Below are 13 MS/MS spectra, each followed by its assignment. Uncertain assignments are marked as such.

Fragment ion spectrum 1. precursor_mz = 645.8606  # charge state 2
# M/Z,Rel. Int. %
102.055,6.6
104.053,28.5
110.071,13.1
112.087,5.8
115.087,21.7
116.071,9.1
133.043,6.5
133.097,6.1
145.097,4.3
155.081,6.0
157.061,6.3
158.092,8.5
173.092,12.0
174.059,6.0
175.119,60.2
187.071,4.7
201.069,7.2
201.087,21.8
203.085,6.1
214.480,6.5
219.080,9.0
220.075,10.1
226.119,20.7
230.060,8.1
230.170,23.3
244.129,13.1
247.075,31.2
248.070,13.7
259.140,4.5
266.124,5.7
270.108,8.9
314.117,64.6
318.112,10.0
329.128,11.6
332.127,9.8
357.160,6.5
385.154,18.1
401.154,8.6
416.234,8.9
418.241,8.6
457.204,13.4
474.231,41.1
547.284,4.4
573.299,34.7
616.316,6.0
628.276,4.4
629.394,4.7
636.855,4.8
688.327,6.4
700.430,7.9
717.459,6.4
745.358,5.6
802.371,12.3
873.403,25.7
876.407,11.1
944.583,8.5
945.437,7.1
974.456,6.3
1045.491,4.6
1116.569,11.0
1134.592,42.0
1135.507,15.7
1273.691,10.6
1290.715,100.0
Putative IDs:
1. C(+57.02)SVNLANK(+229.16)R, 99%
Peak labels: 1290.715 parent, 175.119 y1, 230.170 intact tag, 248.070 b2, 329.128 b3-18, 220.075 a2, 158.092 y1-17, 944.583 y6, 230.060 b2-18, 700.430 y4-17, 133.043 a1, 717.459 y4, 112.087 Imm-R-17, 636.855 parent-18^2, 629.394 y3-17, 628.276 b6-17

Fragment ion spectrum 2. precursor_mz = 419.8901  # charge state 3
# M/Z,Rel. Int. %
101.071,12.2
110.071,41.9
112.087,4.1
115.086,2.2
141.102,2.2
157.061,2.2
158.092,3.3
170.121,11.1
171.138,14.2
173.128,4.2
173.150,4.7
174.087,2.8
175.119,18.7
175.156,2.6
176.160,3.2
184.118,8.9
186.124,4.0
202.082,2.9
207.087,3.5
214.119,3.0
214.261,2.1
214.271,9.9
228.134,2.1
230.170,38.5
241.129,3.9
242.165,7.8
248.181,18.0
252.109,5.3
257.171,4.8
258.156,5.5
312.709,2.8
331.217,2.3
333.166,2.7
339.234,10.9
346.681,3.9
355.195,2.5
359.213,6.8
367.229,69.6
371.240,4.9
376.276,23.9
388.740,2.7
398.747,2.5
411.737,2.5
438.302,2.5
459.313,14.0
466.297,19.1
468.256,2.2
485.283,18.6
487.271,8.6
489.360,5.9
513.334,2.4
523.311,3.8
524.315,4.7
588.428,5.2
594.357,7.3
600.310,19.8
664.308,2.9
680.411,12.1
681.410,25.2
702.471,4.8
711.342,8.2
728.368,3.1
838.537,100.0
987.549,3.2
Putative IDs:
1. (+229.16)-HVQN(+0.98)NLM(+15.99)R, 80%
2. (+229.16)-HVQNN(+0.98)LM(+15.99)R, 15%
Positional isomers that this scan does not fully resolve.
Peak labels (best match): 367.229 b1, 110.071 Imm-H, 230.170 intact tag, 600.310 y5-64, 466.297 b2, 175.119 y1, 485.283 y4-64, 101.071 Imm-Q, 339.234 a1, 184.118 b1^2, 594.357 b3, 258.156 y2-64, 371.240 y3-64, 112.087 Imm-R-17, 346.681 b4-17^2, 158.092 y1-17, 728.368 y6-64, 664.308 y5, 355.195 b4^2, 438.302 a2

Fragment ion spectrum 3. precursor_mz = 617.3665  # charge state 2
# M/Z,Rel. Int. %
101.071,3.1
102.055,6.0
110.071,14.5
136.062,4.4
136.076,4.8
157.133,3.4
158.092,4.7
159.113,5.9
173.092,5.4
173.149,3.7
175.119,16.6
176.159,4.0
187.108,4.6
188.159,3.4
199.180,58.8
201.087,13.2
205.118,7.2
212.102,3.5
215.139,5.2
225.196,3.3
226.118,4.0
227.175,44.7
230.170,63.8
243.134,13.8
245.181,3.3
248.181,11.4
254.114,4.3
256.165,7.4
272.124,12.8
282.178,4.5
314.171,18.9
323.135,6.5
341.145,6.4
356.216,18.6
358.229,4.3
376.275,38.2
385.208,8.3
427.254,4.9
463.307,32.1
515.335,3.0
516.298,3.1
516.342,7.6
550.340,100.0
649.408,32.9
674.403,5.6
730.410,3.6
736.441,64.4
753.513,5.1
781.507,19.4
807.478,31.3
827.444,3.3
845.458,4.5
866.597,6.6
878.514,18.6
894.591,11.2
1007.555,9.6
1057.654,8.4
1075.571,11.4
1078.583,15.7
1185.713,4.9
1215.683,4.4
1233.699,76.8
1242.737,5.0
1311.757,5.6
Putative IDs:
1. LLEAASVSSK(+229.16), 99%
Peak labels: 550.340 y3, 736.441 y5, 230.170 intact tag, 199.180 a2, 227.175 b2, 376.275 y1, 649.408 y4, 463.307 y2, 807.478 y6, 314.171 int. LEA, 878.514 y7, 356.216 b3, 243.134 int. LE, 201.087 int. EA, 272.124 int. EAA, 1007.555 y8, 385.208 int. LEAA, 102.055 Imm-E, 159.113 int. SV-28, 173.092 int. EA-28, 215.139 int. LE-28, 427.254 b4, 187.108 int. SV, 254.114 int. EAA-18

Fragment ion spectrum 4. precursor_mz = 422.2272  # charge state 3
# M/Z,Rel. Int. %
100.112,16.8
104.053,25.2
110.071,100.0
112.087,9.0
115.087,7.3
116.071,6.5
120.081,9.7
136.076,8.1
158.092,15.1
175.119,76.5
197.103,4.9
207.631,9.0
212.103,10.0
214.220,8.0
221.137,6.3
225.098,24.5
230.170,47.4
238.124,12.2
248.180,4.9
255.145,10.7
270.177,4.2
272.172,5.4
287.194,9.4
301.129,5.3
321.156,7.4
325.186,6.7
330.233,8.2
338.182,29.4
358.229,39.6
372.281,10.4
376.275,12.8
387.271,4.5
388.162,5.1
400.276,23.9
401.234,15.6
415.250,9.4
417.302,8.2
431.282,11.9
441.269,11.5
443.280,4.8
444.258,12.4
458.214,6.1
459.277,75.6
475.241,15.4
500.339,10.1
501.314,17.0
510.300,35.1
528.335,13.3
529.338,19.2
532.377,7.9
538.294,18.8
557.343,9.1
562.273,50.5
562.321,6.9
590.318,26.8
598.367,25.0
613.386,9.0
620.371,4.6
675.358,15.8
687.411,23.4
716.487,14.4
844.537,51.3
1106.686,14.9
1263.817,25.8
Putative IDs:
1. (+229.16)-QTMLSHYR, 99%
Peak labels: 110.071 Imm-H, 175.119 y1, 459.277 b2, 562.273 y4, 230.170 intact tag, 358.229 b1, 338.182 y2, 590.318 b3, 104.053 Imm-M, 225.098 int. SH, 675.358 y5, 475.241 y3, 158.092 y1-17, 238.124 y3^2, 431.282 a2, 441.269 b2-18, 112.087 Imm-R-17, 330.233 a1, 136.076 Imm-Y, 321.156 y2-17, 562.321 a3, 458.214 y3-17, 301.129 int. HY, 388.162 int. SHY, 197.103 int. SH-28

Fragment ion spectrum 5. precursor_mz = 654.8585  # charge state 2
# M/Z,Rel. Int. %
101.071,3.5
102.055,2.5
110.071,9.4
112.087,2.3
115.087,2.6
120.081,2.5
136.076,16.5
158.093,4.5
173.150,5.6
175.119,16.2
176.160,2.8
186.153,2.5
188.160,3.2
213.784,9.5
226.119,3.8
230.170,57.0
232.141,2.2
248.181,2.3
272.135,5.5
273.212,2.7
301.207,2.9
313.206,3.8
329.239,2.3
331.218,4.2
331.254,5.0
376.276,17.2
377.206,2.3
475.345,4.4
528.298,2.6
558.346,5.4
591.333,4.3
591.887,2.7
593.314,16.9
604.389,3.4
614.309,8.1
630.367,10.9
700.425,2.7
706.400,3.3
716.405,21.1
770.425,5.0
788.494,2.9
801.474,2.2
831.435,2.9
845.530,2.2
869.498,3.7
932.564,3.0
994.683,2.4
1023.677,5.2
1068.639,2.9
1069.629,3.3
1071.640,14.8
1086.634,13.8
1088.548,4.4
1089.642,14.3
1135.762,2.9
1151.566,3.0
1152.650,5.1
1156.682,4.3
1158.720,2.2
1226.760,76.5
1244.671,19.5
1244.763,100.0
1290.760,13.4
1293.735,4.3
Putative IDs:
1. (+229.16)-TFN(+0.98)IQSVNR, 75%
2. other, 25%
Peak labels: 230.170 intact tag, 716.405 y6, 593.314 b3, 175.119 y1, 272.135 y2-17, 158.093 y1-17, 331.218 b1, 101.071 Imm-Q, 706.400 b4, 831.435 y7, 120.081 Imm-F, 112.087 Imm-R-17

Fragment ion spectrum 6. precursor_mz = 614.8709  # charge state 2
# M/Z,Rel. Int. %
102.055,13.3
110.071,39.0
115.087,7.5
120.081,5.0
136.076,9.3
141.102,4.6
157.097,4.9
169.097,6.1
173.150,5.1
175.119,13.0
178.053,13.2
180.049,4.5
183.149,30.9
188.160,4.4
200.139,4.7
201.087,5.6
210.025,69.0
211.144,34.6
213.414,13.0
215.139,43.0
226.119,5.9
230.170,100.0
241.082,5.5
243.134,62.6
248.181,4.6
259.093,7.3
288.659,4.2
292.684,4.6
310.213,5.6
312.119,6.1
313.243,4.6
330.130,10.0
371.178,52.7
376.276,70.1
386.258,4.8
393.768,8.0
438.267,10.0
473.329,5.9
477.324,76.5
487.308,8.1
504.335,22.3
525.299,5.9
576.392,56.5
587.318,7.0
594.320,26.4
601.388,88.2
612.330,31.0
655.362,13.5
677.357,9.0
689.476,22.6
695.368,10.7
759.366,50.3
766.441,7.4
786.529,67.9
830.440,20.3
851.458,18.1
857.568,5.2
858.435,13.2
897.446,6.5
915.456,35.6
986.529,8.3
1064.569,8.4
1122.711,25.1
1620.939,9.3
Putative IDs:
1. LEEAPLVTK(+229.16), 99%
Peak labels: 230.170 intact tag, 477.324 y2, 376.276 y1, 786.529 y5, 243.134 b2, 576.392 y3, 215.139 a2, 689.476 y4, 102.055 Imm-E, 330.130 int. EEA, 393.768 y5^2, 312.119 int. EEA-18, 310.213 int. PLV, 857.568 y6

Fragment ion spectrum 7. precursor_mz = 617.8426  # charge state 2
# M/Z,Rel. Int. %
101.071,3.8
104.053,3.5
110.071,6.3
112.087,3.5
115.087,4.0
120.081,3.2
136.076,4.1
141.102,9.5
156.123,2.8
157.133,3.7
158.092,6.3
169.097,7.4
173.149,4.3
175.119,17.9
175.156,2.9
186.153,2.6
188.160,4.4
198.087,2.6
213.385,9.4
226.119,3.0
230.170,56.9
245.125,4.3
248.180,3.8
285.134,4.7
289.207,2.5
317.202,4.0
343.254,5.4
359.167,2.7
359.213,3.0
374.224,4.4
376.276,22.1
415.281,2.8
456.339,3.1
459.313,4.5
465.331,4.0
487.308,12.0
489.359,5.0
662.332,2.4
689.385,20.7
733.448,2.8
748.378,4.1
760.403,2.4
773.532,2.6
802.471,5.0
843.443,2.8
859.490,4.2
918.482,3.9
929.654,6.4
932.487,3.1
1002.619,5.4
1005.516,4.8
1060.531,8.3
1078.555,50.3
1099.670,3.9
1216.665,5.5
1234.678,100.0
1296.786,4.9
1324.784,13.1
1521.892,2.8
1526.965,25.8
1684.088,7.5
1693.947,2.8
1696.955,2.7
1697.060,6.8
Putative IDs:
1. (+229.16)-SGLMALGNSR, 99%
Peak labels: 1234.678 parent, 230.170 intact tag, 689.385 b5, 175.119 y1, 487.308 b3, 158.092 y1-17, 802.471 b6, 459.313 a3, 374.224 b2, 245.125 y2-17, 859.490 b7, 748.378 y7, 317.202 b1, 918.482 y9, 104.053 Imm-M, 112.087 Imm-R-17, 843.443 y8-18, 359.167 y3-17, 289.207 a1

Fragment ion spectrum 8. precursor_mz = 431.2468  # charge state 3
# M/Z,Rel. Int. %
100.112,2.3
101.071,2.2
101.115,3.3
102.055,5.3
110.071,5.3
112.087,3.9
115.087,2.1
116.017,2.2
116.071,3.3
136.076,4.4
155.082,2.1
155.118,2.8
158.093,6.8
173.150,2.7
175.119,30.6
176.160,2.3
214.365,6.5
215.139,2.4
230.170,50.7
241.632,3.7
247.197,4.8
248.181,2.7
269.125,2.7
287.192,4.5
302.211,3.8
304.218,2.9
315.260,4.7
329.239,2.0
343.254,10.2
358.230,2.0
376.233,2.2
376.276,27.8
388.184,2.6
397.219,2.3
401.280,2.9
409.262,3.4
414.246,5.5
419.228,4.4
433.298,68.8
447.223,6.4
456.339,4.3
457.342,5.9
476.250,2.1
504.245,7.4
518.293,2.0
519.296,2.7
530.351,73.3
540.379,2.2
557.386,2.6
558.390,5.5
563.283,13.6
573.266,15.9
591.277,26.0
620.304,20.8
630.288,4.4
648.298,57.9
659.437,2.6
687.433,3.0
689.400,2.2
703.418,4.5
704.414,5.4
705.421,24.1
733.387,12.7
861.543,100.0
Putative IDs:
1. (+229.16)-GC(+57.02)GSGLPGK(+229.16) isolated at M+1, 99%
Peak labels: 530.351 y3, 433.298 y2, 648.298 b5, 230.170 intact tag, 376.276 y1, 591.277 b4, 620.304 a5, 573.266 b4-18, 563.283 a4, 504.245 b3, 447.223 b2, 414.246 y7-17^2, 287.192 b1, 630.288 b5-18, 419.228 a2, 476.250 a3, 155.082 int. PG

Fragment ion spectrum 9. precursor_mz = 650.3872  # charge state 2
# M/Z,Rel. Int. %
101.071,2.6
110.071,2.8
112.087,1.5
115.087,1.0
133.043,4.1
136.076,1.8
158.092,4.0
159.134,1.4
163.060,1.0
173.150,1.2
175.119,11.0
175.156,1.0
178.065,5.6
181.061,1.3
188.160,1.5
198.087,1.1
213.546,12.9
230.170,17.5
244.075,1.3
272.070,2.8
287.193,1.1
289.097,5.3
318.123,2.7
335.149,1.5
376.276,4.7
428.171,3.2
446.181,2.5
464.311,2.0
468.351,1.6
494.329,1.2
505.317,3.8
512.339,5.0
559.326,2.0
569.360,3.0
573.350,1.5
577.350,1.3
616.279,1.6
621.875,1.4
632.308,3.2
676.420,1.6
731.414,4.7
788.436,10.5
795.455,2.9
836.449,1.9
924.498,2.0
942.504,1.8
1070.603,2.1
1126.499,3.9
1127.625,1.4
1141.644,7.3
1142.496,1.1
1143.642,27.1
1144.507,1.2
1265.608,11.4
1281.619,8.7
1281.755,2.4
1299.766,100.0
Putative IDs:
1. GPK(+229.16)GPEEK(+229.16), 90%
Peak labels: 1299.766 parent, 230.170 intact tag, 788.436 y5, 512.339 b3, 376.276 y1, 731.414 y4, 505.317 y2, 569.360 b4, 795.455 b6, 924.498 b7, 573.350 y6^2, 621.875 y7^2, 494.329 b3-18

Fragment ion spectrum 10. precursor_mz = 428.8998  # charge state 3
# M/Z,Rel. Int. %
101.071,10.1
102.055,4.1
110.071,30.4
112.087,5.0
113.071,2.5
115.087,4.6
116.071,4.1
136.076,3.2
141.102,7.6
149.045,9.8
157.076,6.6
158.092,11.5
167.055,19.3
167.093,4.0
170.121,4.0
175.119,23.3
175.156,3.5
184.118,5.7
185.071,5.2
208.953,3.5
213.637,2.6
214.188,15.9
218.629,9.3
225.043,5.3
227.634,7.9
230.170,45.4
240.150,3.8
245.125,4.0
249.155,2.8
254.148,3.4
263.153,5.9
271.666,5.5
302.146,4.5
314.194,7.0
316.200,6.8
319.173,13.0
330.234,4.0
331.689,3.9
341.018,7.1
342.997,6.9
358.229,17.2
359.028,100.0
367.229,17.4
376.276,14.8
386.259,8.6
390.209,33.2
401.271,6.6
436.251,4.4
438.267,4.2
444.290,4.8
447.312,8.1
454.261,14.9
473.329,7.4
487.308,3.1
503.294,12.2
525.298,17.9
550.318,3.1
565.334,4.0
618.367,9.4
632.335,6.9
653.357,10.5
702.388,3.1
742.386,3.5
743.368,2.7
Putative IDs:
1. (+229.16)-HSAQELAGSR, 99%
Peak labels: 230.170 intact tag, 390.209 y4, 110.071 Imm-H, 175.119 y1, 525.298 b3, 367.229 b1, 454.261 b2, 319.173 y3, 503.294 y5, 158.092 y1-17, 653.357 b4, 101.071 Imm-Q, 218.629 b2-18^2, 227.634 b2^2, 632.335 y6, 263.153 b3^2, 184.118 b1^2, 112.087 Imm-R-17, 302.146 y3-17, 436.251 b2-18, 102.055 Imm-E, 245.125 y2-17, 742.386 y7-18, 254.148 b3-18^2, 743.368 y7-17

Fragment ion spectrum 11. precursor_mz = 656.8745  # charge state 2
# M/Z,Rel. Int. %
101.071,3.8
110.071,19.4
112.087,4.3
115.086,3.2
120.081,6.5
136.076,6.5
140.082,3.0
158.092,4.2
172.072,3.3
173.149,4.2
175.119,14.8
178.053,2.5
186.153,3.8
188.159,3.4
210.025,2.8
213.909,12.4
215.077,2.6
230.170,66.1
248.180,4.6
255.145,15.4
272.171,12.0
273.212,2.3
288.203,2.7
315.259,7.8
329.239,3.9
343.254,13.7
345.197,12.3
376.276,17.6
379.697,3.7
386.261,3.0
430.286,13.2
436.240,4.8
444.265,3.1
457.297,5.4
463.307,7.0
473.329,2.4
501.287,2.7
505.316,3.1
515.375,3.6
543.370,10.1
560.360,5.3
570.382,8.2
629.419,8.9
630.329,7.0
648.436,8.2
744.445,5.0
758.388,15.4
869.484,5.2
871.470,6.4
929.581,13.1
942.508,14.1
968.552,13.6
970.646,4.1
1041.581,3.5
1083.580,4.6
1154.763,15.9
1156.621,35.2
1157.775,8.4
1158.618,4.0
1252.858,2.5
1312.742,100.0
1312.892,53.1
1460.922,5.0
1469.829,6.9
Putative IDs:
1. (+229.16)-DVGEQIAVPR, 99%
Peak labels: 1312.742 parent, 230.170 intact tag, 758.388 b5, 255.145 y2-17, 175.119 y1, 942.508 b7, 968.552 y9, 345.197 b1, 272.171 y2, 630.329 b4, 871.470 b6, 869.484 y8, 112.087 Imm-R-17, 158.092 y1-17, 101.071 Imm-Q, 1041.581 b8, 444.265 b2, 501.287 b3

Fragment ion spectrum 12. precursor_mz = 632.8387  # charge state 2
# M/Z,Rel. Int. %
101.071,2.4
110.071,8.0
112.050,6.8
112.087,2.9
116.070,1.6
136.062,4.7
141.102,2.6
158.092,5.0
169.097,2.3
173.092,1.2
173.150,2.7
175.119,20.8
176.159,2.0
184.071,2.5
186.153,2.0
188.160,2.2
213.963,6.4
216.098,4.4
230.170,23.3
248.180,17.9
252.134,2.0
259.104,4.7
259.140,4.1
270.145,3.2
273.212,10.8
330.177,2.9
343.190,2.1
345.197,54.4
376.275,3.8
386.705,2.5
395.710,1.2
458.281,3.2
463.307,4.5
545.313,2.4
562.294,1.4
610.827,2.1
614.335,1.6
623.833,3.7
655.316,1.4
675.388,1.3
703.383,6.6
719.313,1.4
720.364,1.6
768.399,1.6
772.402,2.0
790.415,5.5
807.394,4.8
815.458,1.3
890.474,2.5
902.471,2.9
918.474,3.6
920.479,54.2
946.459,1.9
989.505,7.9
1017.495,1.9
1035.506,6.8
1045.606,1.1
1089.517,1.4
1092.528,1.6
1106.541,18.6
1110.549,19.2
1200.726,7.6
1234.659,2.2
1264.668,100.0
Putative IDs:
1. (+229.16)-N(+0.98)LSSASQATR, 99%
Peak labels: 1264.668 parent, 345.197 b1, 920.479 y9, 230.170 intact tag, 175.119 y1, 989.505 b8, 703.383 b5, 790.415 b6, 158.092 y1-17, 807.394 y8, 259.140 y2-17, 623.833 parent-18^2, 918.474 b7, 458.281 b2, 112.087 Imm-R-17, 330.177 y3-17, 902.471 y9-18, 890.474 a7, 545.313 b3, 101.071 Imm-Q, 772.402 b6-18, 614.335 b4-18, 720.364 y7, 562.294 y5, 675.388 a5

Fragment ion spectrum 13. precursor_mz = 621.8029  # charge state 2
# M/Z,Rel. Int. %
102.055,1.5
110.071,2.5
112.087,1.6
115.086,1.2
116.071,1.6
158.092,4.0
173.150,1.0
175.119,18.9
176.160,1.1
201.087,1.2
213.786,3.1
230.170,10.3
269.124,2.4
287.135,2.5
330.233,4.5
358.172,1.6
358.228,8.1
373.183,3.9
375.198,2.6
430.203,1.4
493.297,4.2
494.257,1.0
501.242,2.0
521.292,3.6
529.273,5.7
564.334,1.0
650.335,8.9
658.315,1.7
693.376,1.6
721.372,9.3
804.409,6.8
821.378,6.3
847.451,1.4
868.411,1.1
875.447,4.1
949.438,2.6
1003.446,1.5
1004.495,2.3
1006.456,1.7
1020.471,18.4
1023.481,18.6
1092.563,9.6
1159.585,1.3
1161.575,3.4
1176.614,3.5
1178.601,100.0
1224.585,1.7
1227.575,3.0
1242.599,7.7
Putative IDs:
1. (+229.16)-QYEAM(+15.99)AER, 99%
Peak labels: 175.119 y1, 230.170 intact tag, 721.372 b4, 650.335 b3, 358.228 b1, 1242.599 parent, 804.409 b5-64, 821.378 y7-64, 529.273 y5-64, 330.233 a1, 493.297 a2, 875.447 b6-64, 158.092 y1-17, 521.292 b2, 375.198 y3, 287.135 y2-17, 1004.495 b7-64, 658.315 y6-64, 693.376 a4, 112.087 Imm-R-17, 358.172 y3-17, 102.055 Imm-E, 868.411 b5

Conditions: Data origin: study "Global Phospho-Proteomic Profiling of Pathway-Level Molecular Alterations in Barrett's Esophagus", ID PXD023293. The sample is from Homo sapiens. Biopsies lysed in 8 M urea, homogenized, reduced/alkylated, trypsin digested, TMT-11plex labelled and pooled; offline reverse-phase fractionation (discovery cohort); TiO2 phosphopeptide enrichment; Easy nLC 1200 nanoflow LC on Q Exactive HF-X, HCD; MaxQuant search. Proteins were subjected to digestion with trypsin. Spectrometer: Q Exactive HF-X. Where isotope peaks gave a fragment's charge, it was converted to its singly charged m/z.